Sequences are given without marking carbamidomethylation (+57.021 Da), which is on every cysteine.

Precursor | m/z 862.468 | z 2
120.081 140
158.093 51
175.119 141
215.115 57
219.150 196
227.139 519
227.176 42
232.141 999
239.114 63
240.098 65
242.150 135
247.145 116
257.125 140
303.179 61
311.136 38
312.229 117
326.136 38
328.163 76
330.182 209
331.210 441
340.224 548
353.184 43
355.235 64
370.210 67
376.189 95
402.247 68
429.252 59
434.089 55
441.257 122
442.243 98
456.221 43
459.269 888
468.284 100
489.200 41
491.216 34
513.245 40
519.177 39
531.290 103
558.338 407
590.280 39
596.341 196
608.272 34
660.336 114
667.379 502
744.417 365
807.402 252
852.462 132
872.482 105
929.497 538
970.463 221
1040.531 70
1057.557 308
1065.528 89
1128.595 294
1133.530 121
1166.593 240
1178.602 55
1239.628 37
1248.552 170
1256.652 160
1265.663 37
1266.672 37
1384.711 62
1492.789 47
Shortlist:
1. (ac)-ALLQQAQGQWVQVGR, 99%
Explained intensity: 76%
Taxon: Homo sapiens
Measured neutral mass: 1722.921 Da
Order not fixed by the main ion series: A1-L2
What each peak is: y1-NH3+ = 158.09, y1+ = 175.12, y2-NH3+ = 215.12, b2+ = 227.14, internal-LL = 227.18, y2+ = 232.14, internal-LQ = 242.15, internal-QQ = 257.13, a3+ = 312.23, internal-QQA = 328.16, y3+ = 331.21, b3+ = 340.22, internal-LLQ = 355.24, internal-LQQ = 370.21, y4-H2O+ = 441.26, y4-NH3+ = 442.24, internal-QQAQ = 456.22, y4+ = 459.27, b4+ = 468.28, y5+ = 558.34, b5+ = 596.34, b6+ = 667.38, y6+ = 744.42, b8+ = 852.46, y7+ = 872.48, y8+ = 929.50, y9-NH3+ = 1040.53, y9+ = 1057.56, y10+ = 1128.60, b10+ = 1166.59, y11-NH3+ = 1239.63, y11+ = 1256.65, b11+ = 1265.66, b11+ isotope = 1266.67, y12+ = 1384.71, b13+ = 1492.79

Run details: The sample under study is from Homo sapiens. Fragmentation mode: HCD.